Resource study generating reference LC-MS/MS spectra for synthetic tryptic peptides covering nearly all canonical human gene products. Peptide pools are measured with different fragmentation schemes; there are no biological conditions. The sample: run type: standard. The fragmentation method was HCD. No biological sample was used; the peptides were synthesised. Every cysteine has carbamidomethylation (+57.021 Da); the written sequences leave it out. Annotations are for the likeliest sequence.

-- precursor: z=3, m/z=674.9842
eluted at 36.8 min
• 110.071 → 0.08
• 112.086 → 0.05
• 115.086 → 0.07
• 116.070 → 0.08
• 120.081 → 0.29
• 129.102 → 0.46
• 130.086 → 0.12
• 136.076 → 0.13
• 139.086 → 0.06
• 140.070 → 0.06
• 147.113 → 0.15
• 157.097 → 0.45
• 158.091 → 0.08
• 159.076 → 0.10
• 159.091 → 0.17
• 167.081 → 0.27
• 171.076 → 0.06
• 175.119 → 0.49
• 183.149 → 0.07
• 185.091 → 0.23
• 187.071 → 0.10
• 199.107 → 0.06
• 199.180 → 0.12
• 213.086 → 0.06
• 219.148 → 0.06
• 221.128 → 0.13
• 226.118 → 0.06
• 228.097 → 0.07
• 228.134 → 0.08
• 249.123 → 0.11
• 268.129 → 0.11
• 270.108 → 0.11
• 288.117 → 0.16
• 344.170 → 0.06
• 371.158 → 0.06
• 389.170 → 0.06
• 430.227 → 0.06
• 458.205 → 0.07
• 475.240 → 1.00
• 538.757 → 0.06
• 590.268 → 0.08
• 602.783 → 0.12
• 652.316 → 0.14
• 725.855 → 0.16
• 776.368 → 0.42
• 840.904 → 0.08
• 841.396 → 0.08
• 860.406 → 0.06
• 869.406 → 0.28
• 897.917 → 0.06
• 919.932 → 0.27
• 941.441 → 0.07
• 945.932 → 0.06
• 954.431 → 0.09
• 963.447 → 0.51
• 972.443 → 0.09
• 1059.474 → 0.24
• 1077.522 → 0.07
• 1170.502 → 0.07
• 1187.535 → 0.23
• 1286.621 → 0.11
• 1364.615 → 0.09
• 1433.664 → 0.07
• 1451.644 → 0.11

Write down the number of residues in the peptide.
A total of 18 residues.

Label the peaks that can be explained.
175.119 y1
475.240 y4
590.268 y5
538.757 y9++
602.783 y10++
652.316 y11++
725.855 y12++
776.368 y13++
840.904 y14++
869.406 y15++
919.932 y16++
963.447 y17++
185.091 b2
1433.664 b13
158.091 y1-NH3
344.170 y2-NH3
972.443 y8-NH3
1059.474 y9-NH3
1187.535 y10-NH3
860.406 y15-H2O++
954.431 y17-H2O++
167.081 b2-H2O
268.129 b3-H2O
157.097 a2
159.076 internal TG
187.071 internal GE
221.128 internal TF-CO
228.134 internal VQ
249.123 internal TF
270.108 internal TGE-H2O
288.117 internal TGE
112.086 imm R-NH3
120.081 imm F
159.091 imm W

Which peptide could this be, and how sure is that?
1. PSTGETFVQSGRWDGGWR	near certain, 99%

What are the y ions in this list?
y1, y4, y5, y9, y10, y11, y12, y13, y14, y15, y16 and y17.